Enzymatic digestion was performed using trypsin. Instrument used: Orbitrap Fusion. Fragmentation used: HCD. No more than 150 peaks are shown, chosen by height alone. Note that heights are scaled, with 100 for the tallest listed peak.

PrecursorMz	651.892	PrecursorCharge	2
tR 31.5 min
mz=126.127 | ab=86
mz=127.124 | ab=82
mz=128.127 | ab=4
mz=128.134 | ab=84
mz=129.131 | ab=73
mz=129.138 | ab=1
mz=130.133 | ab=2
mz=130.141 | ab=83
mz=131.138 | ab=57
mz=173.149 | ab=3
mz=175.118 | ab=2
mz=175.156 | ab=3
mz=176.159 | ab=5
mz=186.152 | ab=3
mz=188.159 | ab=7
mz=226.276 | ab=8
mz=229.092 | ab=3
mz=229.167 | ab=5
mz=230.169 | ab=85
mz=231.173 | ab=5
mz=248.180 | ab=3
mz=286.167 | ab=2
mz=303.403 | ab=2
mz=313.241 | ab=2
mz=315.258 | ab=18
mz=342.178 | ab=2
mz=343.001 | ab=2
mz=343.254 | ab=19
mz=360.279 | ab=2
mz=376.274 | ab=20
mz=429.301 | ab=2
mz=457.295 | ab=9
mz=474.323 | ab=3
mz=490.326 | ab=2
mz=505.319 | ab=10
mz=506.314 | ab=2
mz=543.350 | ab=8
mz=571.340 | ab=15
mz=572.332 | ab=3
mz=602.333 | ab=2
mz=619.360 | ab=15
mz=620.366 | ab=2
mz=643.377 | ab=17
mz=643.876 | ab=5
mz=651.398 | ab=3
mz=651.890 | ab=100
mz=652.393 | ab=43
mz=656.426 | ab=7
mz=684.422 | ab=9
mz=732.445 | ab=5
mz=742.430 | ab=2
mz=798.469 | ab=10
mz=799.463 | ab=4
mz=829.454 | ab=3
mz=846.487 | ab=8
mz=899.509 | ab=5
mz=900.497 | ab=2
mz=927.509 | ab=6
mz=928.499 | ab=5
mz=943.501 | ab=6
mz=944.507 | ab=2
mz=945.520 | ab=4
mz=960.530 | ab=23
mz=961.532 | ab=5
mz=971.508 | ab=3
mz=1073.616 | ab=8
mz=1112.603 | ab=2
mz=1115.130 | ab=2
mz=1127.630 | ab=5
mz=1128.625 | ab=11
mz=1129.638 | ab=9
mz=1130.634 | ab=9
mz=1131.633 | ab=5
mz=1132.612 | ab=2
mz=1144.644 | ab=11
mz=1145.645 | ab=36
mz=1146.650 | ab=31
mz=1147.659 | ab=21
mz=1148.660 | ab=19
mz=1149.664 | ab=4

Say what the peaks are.
126.13 reporter ion
127.12 reporter ion
128.13 reporter ion
128.13 reporter ion
129.13 reporter ion
129.14 reporter ion
130.13 reporter ion
130.14 reporter ion
131.14 reporter ion
230.17 intact tag
231.17 intact tag iso1
315.26 a1
342.18 int(NQV)
343.25 b1
376.27 y1
429.30 a2
457.30 b2
505.32 y2
543.35 a3
571.34 b3
643.38 precursor-NH3^2
643.88 precursor-NH3^2 iso1
651.89 precursor^2
652.39 precursor^2 iso1
732.45 y4
798.47 b5
829.45 y5-NH3
846.49 y5
899.51 a6
927.51 b6
943.50 y6-NH3
944.51 y6-NH3 iso1
960.53 y6
961.53 y6 iso1

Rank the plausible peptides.
(tmt)-INNQVEK(tmt) (98%)

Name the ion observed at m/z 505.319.
m/z: 505.319 | Ion: y2 | Description: the last 2 residues (EK), charge 1+